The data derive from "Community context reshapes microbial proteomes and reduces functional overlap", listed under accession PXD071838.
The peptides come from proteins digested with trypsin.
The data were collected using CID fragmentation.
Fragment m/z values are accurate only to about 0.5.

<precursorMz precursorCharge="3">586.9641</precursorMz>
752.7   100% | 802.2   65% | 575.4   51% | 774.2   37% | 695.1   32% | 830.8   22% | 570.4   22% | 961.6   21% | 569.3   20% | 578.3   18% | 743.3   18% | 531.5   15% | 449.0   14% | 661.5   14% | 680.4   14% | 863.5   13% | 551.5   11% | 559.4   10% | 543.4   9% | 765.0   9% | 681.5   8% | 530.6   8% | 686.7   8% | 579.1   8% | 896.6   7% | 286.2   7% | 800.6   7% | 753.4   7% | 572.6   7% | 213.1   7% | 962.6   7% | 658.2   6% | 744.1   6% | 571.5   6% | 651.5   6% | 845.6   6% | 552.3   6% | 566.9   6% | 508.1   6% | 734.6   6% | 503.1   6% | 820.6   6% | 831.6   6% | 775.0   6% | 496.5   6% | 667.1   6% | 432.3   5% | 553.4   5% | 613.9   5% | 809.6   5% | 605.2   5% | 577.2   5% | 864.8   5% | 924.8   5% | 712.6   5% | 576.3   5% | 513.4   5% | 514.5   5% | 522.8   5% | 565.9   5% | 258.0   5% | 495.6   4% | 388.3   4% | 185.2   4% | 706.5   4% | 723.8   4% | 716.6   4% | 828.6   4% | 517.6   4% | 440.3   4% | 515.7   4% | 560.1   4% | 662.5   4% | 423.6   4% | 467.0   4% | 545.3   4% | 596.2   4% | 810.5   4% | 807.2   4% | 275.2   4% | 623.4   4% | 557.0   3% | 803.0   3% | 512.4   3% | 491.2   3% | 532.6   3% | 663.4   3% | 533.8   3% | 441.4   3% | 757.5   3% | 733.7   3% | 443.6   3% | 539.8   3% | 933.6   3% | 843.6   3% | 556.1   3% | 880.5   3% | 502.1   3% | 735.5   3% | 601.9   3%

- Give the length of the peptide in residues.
  Number of residues: 15.

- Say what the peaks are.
  774.2  y13 2+
830.8  y14 2+
743.3  b13 2+
531.5  b10-H2O 2+
449.0  y7 2+
680.4  y5
863.5  b8
551.5  y4
543.4  a6
765.0  y13-H2O 2+
896.6  y7
388.3  y3
275.2  y2

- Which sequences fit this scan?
  VLTLSGYESEEYLQK, 99%

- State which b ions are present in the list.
  b8 and b13.

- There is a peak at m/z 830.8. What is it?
  The peak at m/z 830.8 is y14 2+: the last 14 residues (LTLSGYESEEYLQK), charge 2+.